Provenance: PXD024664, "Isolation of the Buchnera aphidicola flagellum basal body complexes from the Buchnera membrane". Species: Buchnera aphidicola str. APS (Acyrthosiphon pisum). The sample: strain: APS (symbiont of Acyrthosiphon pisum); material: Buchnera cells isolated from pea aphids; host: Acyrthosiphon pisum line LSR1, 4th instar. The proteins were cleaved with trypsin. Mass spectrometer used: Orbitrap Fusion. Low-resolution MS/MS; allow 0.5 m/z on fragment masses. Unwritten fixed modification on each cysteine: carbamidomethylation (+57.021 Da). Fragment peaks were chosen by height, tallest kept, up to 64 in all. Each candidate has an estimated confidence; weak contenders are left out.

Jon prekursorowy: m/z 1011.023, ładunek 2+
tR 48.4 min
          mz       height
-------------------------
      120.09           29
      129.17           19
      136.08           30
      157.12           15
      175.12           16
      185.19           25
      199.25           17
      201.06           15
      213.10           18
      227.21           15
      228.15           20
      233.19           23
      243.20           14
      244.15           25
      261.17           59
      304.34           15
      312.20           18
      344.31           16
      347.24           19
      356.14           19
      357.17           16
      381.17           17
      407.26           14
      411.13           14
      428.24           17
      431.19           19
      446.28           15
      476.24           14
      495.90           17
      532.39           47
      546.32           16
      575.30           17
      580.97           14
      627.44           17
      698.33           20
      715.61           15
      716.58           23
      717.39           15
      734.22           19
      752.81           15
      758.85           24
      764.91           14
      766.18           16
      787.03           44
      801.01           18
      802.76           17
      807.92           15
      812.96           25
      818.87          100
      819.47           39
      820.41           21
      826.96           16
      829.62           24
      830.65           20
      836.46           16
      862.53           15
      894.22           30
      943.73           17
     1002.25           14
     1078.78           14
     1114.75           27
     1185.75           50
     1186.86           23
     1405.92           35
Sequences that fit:
1) MEINQGYAGDIIAITGLNK - 0.90
Mods: none
Theoretical neutral mass: 2020.0299 Da
Cleavages seen: 6 of 18
Precursor neutral mass: 2020.031 Da
Peak annotations: 532.39 y5, 716.58 y7, 829.62 y8, 1114.75 y11, 1185.75 y12, 1405.92 y14, 836.46 b7, 129.17 y1-H2O, 627.44 y6-H2O, 819.47 b7-NH3, 233.19 a2, 243.20 b2-H2O or y2-H2O, 244.15 y2-NH3 or b2-NH3, 261.17 b2 or y2, 1002.25 precursor-H2O^2, 136.08 Imm-Y, 820.41 b7-NH3 13C, 1186.86 y12 13C